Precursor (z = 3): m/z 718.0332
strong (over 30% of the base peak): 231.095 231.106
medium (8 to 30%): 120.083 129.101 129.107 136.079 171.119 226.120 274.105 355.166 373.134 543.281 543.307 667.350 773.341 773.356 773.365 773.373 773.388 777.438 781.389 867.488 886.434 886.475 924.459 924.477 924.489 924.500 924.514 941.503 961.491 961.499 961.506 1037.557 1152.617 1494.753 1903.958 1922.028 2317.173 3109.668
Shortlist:
1. LGESVKYFLDNLDKLGEPD 0.99
Modified residues: none | Monoisotopic mass: 2151.0736 Da | Error: +2.0 ppm | Bond coverage: 9 of 18 | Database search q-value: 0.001 | Organism: Homo sapiens | Measured neutral mass: 2151.078 Da | Order not fixed by the main ion series: L1-G2, E3-Y7, K14-E17, P18-D19
Fragment assignments:
| m/z | ion |
|---|---|
| 120.083 | imm. F |
| 171.119 | b2 |
| 231.095 | y2 |
| 274.105 | int. GES |
| 773.365 | y7 |
| 777.438 | b7 |
| 886.434 | y8 |
| 924.477 | b8 |
| 961.499 | b17^2 |
| 1037.557 | b9 |
| 1152.617 | b10 |
| 1494.753 | b13 |
| 1903.958 | b17-H2O |
| 1922.028 | b17 |

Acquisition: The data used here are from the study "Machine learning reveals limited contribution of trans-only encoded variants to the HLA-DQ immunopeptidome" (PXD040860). Species: Homo sapiens. Sample conditions: run type: fraction series; strain: IHW09004; material: HLA-homozygous B lymphoblastoid cells; medium: RPMI with 15% fetal bovine serum and sodium pyruvate; extract: HLA-DQ-bound peptides (SPVL3 antibody affinity eluate); fraction: RP-HPLC fraction 26. No protease digestion was performed before the peptides were measured. Mass spectrometer: TripleTOF 5600.